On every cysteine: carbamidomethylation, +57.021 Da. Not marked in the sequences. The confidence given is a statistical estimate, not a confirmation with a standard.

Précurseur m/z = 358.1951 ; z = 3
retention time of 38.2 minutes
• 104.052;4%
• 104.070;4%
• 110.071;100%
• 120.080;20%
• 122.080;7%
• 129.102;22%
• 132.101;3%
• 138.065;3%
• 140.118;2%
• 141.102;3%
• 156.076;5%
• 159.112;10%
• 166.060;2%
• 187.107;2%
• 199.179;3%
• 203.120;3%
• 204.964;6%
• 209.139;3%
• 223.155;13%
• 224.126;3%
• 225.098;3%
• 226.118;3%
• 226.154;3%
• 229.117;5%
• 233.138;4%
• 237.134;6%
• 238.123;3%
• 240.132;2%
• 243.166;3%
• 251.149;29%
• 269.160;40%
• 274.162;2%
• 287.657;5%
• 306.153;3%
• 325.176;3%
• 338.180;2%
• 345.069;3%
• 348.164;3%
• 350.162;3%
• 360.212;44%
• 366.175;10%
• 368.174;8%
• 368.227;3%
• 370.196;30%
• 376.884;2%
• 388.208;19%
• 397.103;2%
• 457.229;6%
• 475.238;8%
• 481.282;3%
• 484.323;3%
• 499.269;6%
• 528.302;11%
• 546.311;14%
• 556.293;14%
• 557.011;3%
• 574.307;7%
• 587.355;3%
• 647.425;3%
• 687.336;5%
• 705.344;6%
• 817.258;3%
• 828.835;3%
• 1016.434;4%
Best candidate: HLHSVMVHL (0.99)
PTMs: none | Formula: C48H77N15O11S | Calculated mass: 1071.5648 Da | Precursor error: -1.2 ppm | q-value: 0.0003 | Source protein: Polyamine-modulated factor 1-binding protein 1 (PMFBP1, Q8TBY8) | Measured neutral mass: 1071.563 Da
Fragment assignments: 104.052 -> imm. M; 110.071 -> imm. H; 132.101 -> y1+; 159.112 -> int(SV-CO); 187.107 -> int(SV); 209.139 -> int(VH-CO); 223.155 -> a2+; 225.098 -> int(HS); 229.117 -> b4-H2O++; 233.138 -> b2-H2O+; 237.134 -> int(VH); 238.123 -> b4++; 251.149 -> b2+; 269.160 -> y2+; 287.657 -> b5++; 338.180 -> int(LHS); 360.212 -> a3+; 368.174 -> int(MVH); 368.227 -> y3+; 370.196 -> b3-H2O+; 388.208 -> b3+; 457.229 -> b4-H2O+; 475.238 -> b4+; 499.269 -> y4+; 546.311 -> a5+; 556.293 -> b5-H2O+; 574.307 -> b5+; 687.336 -> b6-H2O+; 705.344 -> b6+

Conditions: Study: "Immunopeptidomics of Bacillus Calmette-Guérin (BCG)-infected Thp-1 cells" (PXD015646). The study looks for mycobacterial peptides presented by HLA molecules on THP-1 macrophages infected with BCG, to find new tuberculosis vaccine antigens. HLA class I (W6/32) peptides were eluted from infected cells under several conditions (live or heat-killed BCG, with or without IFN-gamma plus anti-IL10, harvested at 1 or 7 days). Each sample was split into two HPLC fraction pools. Experimental condition: organism: Homo sapiens infected with Mycobacterium bovis BCG; strain: THP-1; material: macrophage-like cells (PMA-differentiated); treatment: infection with BCG-GFP; extract: HLA class I-bound peptides (W6/32 immunoprecipitation); fraction: pooled odd HPLC fractions. Data were acquired on peptides that had not been treated with a protease. Mass spectrometer: Orbitrap Fusion Lumos.